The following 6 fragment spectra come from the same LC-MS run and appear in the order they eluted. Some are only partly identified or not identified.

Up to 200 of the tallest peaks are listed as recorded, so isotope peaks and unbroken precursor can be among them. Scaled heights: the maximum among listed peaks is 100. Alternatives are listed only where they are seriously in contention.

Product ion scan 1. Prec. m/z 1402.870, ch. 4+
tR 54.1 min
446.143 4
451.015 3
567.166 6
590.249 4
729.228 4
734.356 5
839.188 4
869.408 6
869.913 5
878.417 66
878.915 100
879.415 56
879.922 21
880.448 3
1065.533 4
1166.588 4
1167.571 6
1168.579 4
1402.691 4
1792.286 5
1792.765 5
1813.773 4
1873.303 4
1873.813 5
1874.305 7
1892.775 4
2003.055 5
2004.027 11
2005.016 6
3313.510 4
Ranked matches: no confident match
Observed mass: 5607.451 Da

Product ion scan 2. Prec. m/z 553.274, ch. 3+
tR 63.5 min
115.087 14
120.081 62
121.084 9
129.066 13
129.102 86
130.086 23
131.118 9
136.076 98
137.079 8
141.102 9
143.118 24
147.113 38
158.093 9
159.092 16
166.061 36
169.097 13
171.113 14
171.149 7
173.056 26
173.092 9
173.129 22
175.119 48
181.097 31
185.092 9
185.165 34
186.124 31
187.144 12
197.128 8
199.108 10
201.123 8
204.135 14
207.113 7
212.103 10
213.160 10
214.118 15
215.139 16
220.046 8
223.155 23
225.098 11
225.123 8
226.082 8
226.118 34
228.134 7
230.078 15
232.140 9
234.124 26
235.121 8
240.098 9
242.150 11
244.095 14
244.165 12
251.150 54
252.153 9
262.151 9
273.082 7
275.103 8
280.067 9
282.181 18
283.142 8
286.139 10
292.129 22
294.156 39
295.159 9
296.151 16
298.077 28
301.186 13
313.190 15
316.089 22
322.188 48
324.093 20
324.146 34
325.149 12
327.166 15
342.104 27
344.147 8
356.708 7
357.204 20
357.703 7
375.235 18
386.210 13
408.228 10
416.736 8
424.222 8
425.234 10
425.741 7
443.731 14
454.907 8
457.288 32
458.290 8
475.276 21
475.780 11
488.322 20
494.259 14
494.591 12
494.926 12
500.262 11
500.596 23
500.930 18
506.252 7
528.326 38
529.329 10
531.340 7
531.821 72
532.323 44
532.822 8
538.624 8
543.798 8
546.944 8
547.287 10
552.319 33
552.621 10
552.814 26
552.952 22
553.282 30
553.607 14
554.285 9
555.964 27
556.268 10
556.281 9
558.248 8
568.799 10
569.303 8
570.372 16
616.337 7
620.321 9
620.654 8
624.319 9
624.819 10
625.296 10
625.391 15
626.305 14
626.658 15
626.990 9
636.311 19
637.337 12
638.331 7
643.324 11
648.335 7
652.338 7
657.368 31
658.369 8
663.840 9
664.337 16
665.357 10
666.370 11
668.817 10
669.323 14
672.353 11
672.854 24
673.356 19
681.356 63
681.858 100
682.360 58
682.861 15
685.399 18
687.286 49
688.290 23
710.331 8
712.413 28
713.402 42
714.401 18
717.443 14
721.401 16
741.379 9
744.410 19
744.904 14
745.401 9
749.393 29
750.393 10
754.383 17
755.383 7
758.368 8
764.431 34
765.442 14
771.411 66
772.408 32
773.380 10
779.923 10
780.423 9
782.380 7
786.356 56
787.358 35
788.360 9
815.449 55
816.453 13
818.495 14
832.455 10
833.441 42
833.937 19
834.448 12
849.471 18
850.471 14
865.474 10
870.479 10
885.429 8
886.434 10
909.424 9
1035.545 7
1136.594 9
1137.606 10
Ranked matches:
1. RASSAYIHFTSDFR (65%)
Observed mass: 1656.800 Da
Fragment annotation: 120.081: Imm-F; 121.084: Imm-F 13C; 136.076: Imm-Y; 137.079: Imm-Y 13C; 158.093: b(3)++; 175.119: y(1); 322.188: y(2); 443.731: b(8)++; 625.296: y(5); 636.311: b(6); 668.817: b(12)++; 669.323: b(12)++ 13C; 721.401: a(7); 749.393: b(7); 750.393: b(7) 13C; 909.424: y(7)
Further peaks fit a co-eluting peptide: HWSFEVVNEAGRPK (3+, m/z 552.61): 147.113: y(1); 244.165: y(2); 324.146: b(2); 457.288: y(4); 528.326: y(5); 558.248: b(4); 657.368: y(6); 687.286: b(5); 771.411: y(7); 786.356: b(6); 870.479: y(8); 885.429: b(7)

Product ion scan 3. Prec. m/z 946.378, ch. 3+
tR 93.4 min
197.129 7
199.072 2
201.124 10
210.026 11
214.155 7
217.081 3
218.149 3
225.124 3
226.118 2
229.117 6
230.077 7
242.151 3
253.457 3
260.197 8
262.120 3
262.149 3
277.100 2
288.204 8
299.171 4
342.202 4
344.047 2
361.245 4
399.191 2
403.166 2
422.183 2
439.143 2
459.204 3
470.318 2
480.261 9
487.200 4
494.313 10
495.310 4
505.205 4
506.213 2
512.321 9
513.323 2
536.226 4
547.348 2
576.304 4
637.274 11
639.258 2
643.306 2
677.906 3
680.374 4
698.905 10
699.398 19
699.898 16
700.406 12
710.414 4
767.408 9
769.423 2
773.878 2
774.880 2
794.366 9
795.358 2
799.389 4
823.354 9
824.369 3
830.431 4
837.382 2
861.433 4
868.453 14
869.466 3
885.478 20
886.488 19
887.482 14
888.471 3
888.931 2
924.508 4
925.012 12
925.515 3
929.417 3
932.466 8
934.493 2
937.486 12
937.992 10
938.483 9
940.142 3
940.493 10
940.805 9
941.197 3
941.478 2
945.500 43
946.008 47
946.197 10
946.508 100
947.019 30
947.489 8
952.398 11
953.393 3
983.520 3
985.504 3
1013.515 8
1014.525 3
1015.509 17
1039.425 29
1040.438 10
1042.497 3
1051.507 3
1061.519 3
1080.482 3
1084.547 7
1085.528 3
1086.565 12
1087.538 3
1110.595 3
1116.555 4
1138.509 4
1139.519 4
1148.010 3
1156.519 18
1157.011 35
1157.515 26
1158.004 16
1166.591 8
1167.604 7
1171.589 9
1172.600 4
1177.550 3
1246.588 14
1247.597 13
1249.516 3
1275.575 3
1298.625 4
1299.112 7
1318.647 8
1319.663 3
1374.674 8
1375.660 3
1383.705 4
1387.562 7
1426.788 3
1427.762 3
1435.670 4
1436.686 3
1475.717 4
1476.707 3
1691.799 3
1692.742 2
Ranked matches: no confident match
Observed mass: 2836.112 Da

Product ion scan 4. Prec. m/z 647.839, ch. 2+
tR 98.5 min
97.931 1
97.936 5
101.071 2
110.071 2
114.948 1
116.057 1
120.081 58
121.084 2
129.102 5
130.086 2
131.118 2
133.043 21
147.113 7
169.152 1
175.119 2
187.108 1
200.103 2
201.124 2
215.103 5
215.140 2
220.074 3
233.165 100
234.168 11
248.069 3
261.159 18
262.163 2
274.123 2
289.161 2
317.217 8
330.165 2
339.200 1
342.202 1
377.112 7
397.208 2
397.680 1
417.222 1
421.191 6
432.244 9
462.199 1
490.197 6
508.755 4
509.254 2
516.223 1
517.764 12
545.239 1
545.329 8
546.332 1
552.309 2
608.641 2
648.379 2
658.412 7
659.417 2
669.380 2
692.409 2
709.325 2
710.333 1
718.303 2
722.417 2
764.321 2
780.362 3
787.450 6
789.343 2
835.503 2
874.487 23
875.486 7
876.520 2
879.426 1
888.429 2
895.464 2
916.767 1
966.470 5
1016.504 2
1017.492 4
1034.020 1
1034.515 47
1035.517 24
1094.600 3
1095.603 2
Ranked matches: unknown
Observed mass: 1293.663 Da

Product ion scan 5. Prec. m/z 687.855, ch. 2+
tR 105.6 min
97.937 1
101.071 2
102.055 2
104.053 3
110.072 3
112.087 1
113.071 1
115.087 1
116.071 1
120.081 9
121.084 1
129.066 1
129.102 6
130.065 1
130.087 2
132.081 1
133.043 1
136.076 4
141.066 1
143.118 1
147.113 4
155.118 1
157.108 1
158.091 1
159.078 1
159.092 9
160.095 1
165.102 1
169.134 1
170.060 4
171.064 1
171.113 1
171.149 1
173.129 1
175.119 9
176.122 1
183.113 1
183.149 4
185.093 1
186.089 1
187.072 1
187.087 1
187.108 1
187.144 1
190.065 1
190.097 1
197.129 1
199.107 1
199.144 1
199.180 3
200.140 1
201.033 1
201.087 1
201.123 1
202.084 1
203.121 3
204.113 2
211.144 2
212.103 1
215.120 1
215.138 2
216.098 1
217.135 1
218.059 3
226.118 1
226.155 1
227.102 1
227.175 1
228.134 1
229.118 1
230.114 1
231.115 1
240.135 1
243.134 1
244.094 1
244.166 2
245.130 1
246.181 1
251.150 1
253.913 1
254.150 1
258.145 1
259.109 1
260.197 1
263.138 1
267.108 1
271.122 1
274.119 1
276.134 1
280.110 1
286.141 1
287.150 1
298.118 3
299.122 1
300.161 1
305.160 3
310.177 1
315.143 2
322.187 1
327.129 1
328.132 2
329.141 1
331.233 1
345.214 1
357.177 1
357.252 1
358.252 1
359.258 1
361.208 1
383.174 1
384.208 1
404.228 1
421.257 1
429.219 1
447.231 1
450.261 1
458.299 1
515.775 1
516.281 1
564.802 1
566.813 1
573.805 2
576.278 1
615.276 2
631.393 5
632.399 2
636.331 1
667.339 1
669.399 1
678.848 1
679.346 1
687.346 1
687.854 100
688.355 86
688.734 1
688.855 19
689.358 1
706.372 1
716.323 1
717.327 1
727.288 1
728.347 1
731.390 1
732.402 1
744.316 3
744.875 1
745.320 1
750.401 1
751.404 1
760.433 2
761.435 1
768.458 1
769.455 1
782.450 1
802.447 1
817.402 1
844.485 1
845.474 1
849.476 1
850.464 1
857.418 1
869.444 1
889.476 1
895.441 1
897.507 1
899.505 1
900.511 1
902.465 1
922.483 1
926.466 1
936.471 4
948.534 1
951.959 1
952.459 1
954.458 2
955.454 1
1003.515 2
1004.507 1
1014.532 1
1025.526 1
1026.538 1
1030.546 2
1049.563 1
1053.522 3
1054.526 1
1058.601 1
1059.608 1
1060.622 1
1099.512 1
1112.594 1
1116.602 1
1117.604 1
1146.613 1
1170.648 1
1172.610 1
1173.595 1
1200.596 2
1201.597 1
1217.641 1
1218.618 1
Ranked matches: not identified
Observed mass: 1373.695 Da

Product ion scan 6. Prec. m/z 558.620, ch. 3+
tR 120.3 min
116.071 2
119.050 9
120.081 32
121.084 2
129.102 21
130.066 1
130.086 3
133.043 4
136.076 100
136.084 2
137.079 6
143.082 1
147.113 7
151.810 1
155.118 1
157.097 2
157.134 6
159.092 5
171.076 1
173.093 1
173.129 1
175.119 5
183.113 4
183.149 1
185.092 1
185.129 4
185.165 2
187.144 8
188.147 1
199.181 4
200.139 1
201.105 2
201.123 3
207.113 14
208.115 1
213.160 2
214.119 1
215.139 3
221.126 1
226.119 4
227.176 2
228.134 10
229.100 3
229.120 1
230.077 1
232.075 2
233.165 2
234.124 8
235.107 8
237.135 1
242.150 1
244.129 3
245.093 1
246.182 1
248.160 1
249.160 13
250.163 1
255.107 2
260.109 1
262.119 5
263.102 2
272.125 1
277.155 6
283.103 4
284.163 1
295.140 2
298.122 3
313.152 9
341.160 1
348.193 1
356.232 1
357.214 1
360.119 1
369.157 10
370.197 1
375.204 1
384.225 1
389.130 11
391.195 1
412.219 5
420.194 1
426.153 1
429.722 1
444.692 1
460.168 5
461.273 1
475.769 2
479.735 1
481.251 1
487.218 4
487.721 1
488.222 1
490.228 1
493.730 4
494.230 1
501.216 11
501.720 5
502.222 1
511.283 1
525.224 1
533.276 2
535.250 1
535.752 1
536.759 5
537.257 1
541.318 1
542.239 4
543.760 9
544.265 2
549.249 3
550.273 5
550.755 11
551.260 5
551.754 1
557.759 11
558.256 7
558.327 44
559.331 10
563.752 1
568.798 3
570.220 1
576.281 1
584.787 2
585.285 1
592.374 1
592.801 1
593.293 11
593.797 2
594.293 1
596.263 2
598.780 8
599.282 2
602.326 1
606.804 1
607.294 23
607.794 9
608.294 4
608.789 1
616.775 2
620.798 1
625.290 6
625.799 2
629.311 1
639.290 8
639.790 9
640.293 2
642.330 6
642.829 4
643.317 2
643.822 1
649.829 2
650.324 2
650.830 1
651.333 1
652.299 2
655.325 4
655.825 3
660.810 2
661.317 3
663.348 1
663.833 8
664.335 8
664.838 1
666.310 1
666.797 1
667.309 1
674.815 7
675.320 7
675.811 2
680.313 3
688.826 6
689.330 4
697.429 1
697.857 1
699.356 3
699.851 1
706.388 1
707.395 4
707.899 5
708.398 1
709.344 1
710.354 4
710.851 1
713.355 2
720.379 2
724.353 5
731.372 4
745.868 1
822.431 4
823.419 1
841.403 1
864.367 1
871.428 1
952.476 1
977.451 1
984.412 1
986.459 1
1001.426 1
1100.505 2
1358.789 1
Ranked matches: none found
Observed mass: 1672.838 Da

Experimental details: Organism(s): Nematostella vectensis. Protease used: trypsin. Note that the data were acquired on Q Exactive with HCD fragmentation.